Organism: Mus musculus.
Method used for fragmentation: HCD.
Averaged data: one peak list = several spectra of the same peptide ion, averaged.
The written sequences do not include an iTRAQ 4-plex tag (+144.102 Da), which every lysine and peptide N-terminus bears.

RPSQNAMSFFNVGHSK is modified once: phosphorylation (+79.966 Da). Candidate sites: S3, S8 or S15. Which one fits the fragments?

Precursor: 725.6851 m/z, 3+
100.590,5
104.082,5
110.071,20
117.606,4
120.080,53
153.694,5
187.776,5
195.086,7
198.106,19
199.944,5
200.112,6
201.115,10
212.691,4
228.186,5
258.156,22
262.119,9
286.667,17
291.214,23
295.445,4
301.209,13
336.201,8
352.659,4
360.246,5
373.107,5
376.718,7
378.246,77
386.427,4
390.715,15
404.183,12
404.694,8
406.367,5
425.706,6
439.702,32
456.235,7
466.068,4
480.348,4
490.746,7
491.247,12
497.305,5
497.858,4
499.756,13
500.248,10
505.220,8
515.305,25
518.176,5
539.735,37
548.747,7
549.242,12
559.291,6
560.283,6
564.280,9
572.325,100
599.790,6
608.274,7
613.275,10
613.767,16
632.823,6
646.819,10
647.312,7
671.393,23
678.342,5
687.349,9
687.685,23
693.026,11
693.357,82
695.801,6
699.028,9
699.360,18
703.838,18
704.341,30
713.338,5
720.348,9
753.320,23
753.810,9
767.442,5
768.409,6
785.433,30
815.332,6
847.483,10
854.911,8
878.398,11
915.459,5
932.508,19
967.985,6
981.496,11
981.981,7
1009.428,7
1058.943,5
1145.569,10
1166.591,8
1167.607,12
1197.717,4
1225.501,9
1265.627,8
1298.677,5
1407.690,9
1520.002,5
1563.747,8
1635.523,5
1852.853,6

The position is S3, as in RPS[Phospho]QNAMSFFNVGHSK. S3, not S8, is consistent with b5++ at 404.183, b6++ at 439.702 and b6 at 878.398. On the basis of y2 at 378.246, b6++ at 439.702 and y4 at 572.325, the site that fits is S3, not S15.

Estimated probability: 99%
Identified fragments:
m/z 572.325: y4
m/z 378.246: y2
m/z 120.080: immonium F
m/z 539.735: b8-H2O++
m/z 439.702: b6++
m/z 704.341: b11-H3PO4++ iso1
m/z 785.433: y6
m/z 515.305: y3
m/z 671.393: y5
m/z 291.214: y1
m/z 258.156: y3++
m/z 110.071: immonium H
m/z 932.508: y7
m/z 703.838: b11-H3PO4++
m/z 286.667: y4++
m/z 390.715: b6-H3PO4++
m/z 301.209: b1
m/z 404.183: b5++
m/z 878.398: b6
m/z 693.026: precursor-H3PO4+++
m/z 646.819: b10-H3PO4++
m/z 1145.569: b9-H3PO4
m/z 262.119: internal-FN
m/z 336.201: y5++
m/z 505.220: b7++
m/z 456.235: b7-H3PO4++
m/z 195.086: internal-GH
m/z 647.312: b10-H3PO4++ iso1
m/z 695.801: b10++
m/z 768.409: y6-NH3